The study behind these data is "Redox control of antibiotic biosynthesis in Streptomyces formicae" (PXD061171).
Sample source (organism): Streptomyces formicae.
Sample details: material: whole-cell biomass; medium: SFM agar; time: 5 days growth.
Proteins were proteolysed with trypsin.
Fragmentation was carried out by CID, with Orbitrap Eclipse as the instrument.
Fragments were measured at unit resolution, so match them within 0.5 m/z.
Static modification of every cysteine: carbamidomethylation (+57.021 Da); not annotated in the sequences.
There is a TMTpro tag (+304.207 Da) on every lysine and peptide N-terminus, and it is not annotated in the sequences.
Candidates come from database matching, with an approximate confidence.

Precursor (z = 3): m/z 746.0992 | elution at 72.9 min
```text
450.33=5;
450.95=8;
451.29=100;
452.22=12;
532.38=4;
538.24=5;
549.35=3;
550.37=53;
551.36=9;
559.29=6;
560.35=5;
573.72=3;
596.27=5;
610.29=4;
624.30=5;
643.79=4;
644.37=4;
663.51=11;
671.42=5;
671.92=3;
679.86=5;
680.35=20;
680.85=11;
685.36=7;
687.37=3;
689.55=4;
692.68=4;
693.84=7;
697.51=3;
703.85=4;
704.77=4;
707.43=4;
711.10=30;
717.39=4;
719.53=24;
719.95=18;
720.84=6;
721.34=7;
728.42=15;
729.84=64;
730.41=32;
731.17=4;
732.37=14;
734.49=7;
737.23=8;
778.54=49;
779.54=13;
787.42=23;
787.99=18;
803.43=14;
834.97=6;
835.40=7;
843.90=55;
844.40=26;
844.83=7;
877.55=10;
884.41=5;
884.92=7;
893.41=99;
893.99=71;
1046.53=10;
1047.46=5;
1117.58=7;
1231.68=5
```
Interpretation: NLSIADQANQVDLVK
Certainty: very high
Calculated mass: 2235.2720 Da
Backbone bonds with an ion: 10 of 14
Neutral mass: 2235.276 Da
Residues the ladder does not order: N1-I4, D6-Q7
What each peak is: y1 (451.29) | y1 isotope (452.22) | y2 (550.37) | y2 isotope (551.36) | b8^2 (559.29) | y3 (663.51) | b10^2 (680.35) | y10^2 (717.39) | b11^2 (729.84) | b4 (732.37) | y4 (778.54) | y4 isotope (779.54) | b12^2 (787.42) | b5 (803.43) | b13-H2O^2 (834.97) | b13^2 (843.90) | y5 (877.55) | b14^2 (893.41) | b7 (1046.53) | b7 isotope (1047.46) | b8 (1117.58) | b9 (1231.68)